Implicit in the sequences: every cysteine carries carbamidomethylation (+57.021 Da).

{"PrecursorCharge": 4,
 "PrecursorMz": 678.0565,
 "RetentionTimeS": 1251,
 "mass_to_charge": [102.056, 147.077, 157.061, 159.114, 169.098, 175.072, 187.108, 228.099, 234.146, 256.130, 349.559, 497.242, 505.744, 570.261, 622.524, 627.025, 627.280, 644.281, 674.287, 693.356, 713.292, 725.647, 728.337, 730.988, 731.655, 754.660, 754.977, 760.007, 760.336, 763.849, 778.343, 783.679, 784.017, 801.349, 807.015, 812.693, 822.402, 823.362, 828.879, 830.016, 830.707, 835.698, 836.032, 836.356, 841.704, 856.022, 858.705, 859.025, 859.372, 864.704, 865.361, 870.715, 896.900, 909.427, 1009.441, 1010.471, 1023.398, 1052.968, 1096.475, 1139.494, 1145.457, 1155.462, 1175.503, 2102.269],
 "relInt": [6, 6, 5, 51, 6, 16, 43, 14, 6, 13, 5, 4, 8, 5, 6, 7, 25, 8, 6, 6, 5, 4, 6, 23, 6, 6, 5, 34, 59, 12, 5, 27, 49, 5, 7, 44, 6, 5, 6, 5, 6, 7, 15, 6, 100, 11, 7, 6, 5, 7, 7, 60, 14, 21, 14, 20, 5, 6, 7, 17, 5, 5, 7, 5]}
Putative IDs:
1) VSSSASSSSHHEASTQETSESSRESK: 0.99
Chemical formula: C104H169N35O50
Monoisotopic mass: 2708.1758 Da
Precursor mass error: +7.8 ppm
Intensity explained: 72%
Bond coverage: 15 of 25
Source protein: Protein AF-17 (MLLT6, P55198)
Residues: 274-299
Taxon: Homo sapiens
Precursor neutral mass: 2708.197 Da
Residues whose order the peaks leave open: S7-H10, H11-E12, S14-Q16, S21-E24, S25-K26
Marked peaks:
102.056  imm E
147.077  internal SS-CO
157.061  internal SS-H2O
159.114  a2+
169.098  b2-H2O+
175.072  internal SS
187.108  b2+
234.146  y2+
256.130  b3-H2O+
505.744  y9++
570.261  y10++
693.356  y6+
728.337  y13++
730.988  y20+++
760.007  y21+++
760.336  y21+++ 13C
763.849  y14++
783.679  y22+++
784.017  y22+++ 13C
812.693  y23+++
822.402  y7+
841.704  y24+++
870.715  y25+++
896.900  y16++
909.427  y8+
1010.471  y9+
1139.494  y21++

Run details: The sample was obtained from Homo sapiens. Sample details: method: Q Exactive, LC-MS/MS. Proteins were proteolysed with trypsin. Fragmentation = HCD.